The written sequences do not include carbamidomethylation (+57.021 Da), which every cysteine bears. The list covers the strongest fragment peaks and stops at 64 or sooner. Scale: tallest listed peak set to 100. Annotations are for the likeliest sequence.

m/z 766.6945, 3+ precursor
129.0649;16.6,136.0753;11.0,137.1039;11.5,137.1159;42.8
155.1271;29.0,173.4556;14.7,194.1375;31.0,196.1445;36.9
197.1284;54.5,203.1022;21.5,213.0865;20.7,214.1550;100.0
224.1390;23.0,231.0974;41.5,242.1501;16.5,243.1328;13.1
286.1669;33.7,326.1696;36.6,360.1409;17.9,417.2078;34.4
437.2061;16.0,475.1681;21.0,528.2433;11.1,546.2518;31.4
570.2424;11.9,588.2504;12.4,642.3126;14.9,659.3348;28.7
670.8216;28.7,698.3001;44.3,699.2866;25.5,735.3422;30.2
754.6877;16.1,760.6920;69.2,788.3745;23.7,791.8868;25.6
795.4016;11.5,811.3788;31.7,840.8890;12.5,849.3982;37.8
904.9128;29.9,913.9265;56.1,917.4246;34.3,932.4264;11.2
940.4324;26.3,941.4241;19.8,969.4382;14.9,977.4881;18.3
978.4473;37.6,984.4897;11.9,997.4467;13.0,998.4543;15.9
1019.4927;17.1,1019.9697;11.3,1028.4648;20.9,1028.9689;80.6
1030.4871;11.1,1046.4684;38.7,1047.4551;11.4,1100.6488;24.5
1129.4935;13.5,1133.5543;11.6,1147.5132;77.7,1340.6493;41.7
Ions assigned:
| m/z | ion |
|---|---|
| 137.1159 | y1-H2O |
| 155.1271 | y1 |
| 194.1375 | GK[+8.0142] internal |
| 203.1022 | TE-CO internal |
| 213.0865 | TE-H2O internal |
| 214.1550 | a2 |
| 224.1390 | b2-H2O |
| 231.0974 | TE internal |
| 242.1501 | b2 |
| 243.1328 | LE internal |
| 286.1669 | y2 |
| 326.1696 | b3-NH3 |
| 360.1409 | TEE internal |
| 417.2078 | y3 |
| 475.1681 | TEED internal |
| 528.2433 | y4-H2O |
| 546.2518 | y4 |
| 642.3126 | y10(2+) |
| 659.3348 | y5 |
| 670.8216 | y11(2+) |
| 698.3001 | b6-H2O |
| 699.2866 | b6-NH3 |
| 735.3422 | y12(2+) |
| 760.6920 | precursor-H2O(3+) |
| 788.3745 | y6 |
| 791.8868 | y13(2+) |
| 811.3788 | b7-H2O |
| 840.8890 | y14-NH3(2+) |
| 849.3982 | y14(2+) |
| 904.9128 | y15-H2O(2+) |
| 913.9265 | y15(2+) |
| 917.4246 | y7 |
| 932.4264 | b16-H2O(2+) |
| 940.4324 | b8-H2O |
| 941.4241 | b16(2+) |
| 969.4382 | y16-H2O(2+) |
| 978.4473 | y16(2+) |
| 997.4467 | b9-H2O |
| 998.4543 | b17-NH3(2+) |
| 1019.9697 | y17-H2O(2+) |
| 1028.4648 | y8-H2O |
| 1028.9689 | y17(2+) |
| 1046.4684 | y8 |
| 1129.4935 | y9-H2O |
| 1133.5543 | b10-H2O |
| 1147.5132 | y9 |
| 1340.6493 | y11 |
Proposed sequence: QITEEDLEGK[+8.0142]TEEEIEMMK[+8.0142] [confident, 99%]
Molecular formula: C82[13C]12H156N18[15N]4O39S2
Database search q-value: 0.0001
Species: Homo sapiens
Stretches of unproven order: Q1-I2

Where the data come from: Origin (species): Homo sapiens. The sample: strain: HEK293T; material: cells; extract: FLAG pull-down of PP7-tagged RNA. The protein sample was treated with trypsin for digestion. Instrument and fragmentation method: Orbitrap Fusion, HCD.